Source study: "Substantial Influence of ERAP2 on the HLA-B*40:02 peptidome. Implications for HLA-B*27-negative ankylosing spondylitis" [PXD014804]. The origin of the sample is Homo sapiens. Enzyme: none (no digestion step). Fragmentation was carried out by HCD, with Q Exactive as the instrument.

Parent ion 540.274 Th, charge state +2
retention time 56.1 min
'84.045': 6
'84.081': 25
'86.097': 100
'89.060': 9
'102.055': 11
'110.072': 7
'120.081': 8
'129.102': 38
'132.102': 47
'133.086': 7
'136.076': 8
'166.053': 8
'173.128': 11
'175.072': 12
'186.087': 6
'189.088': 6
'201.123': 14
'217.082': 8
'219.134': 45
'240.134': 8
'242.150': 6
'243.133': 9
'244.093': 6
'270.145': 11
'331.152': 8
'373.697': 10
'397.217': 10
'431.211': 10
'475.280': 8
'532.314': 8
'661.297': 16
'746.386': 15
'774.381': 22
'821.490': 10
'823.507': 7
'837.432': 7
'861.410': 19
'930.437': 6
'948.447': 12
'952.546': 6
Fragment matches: 132.10 is y1 +L; 219.13 is y2 +S; 661.30 is b5; 331.15 is b5++; 774.38 is b6 +I; 861.41 is b7 +S; 431.21 is b7++; 948.45 is b8 +S; 930.44 is b8-H2O; 201.12 is a2; 746.39 is a6; 175.07 is int. SS; 84.05 is immonium E-H2O; 86.10 is immonium L/I; 102.06 is immonium E
Assignment: IDREM[+15.9949]ISSL
Conf.: 98%
Modified residues: oxidation on M5
Formula: C44H78N12O17S
Calculated mass: 1078.5329 Da
Share of listed intensity explained: 58%
From protein: DNA repair protein RAD50 (RAD50, Q92878)
Position in protein: 136-144
Species: Homo sapiens
Stretches of unproven order: I1-M5